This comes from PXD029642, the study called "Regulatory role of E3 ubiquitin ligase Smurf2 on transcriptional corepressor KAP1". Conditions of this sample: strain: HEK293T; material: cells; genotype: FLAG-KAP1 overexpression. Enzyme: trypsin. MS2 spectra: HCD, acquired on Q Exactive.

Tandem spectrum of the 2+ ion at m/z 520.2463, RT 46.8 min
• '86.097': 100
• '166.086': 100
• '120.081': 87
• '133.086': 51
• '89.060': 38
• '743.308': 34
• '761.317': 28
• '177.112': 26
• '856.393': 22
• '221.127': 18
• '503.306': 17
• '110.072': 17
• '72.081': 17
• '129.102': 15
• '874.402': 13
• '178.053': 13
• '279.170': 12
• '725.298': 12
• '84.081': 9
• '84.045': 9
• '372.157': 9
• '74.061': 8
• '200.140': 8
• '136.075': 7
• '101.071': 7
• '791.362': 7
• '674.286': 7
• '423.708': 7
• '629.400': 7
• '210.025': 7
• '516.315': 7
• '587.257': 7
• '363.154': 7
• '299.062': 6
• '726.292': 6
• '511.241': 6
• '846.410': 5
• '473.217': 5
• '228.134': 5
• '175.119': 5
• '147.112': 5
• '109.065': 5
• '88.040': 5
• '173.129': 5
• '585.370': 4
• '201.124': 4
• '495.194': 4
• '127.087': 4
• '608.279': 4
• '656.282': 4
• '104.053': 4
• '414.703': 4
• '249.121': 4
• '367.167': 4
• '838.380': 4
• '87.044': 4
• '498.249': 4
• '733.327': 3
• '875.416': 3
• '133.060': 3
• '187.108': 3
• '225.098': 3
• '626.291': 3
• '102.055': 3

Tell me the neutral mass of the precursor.
It comes to 1038.478 Da, via (m/z − 1.00728) × 2.

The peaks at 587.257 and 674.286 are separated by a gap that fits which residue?
Gap: 87.029 | Match: serine (S) | Residue mass: 87.032

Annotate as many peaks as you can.
a1+ at 74.061 | imm L/I at 86.097 | imm H at 110.072 | imm F at 120.081 | y1+ at 166.086 | SL-CO internal at 173.129 | SL internal at 201.124 | a2+ at 221.127 | SH internal at 225.098 | b2+ at 249.121 | y2+ at 279.170 | b7-H2O++ at 372.157 | b4+ at 473.217 | prec-H2O++ at 511.241 | b5+ at 587.257 | b6-H2O+ at 656.282 | b6+ at 674.286 | a7+ at 733.327 | b7-H2O+ at 743.308 | b7+ at 761.317 | y7+ at 791.362 | a8+ at 846.410 | b8-H2O+ at 856.393 | b8+ at 874.402

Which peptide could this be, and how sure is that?
TFSHNSSLF
ID confidence: high

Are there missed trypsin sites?
There are none.

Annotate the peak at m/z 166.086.
The annotation at m/z 166.086 is y1+, which stands for the last residue (F), charge 1+.

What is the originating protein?
RB-associated KRAB zinc finger protein (RBAK, Q9NYW8), residues 575 to 583.

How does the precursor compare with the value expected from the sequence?
Calculation gives m/z 520.2458, hence an error of +0.9 ppm.